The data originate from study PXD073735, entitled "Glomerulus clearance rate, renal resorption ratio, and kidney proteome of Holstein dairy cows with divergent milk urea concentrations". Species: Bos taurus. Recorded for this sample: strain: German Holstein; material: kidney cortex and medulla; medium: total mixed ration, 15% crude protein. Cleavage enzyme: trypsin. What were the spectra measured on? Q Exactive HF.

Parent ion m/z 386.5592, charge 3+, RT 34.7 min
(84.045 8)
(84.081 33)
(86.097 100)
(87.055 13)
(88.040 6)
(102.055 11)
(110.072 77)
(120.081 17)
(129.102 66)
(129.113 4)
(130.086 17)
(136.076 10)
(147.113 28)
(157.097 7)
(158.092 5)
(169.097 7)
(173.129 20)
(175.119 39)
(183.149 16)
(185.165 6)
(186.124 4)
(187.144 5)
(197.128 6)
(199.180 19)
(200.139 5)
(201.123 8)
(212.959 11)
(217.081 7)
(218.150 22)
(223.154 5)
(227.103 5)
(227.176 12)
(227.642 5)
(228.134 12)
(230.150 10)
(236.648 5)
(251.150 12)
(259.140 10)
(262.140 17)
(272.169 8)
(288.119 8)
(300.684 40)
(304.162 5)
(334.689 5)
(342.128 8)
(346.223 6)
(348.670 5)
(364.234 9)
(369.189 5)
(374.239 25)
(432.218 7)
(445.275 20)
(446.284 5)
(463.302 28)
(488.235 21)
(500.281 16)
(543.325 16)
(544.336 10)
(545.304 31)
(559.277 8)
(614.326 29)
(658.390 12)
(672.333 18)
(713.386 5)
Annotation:
147.11,y(1) +K
218.15,y(2) +A
374.24,y(4) +GV
445.28,y(5) +A
658.39,y(7) +NV
500.28,b(4)
614.33,b(5) +N
713.39,b(6) +V
129.10,y(1)-H2O
130.09,y(1)-NH3
200.14,y(2)-H2O
201.12,y(2)-NH3
369.19,b(3)-H2O
129.11,a(1)
228.13,internal-VAG
84.05,immonium E-H2O
84.08,immonium K-NH3
86.10,immonium L/I
87.06,immonium N
102.06,immonium E
Candidate peptides:
  RTEINVAGVAK | 99%
Mods: none
Cleavages seen: 6 of 10
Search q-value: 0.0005
From protein: Cordon-bleu WH2 repeat protein like 1 (COBLL1, A0A3Q1NNE9)
Organism: Bos taurus
Measured neutral mass: 1156.656 Da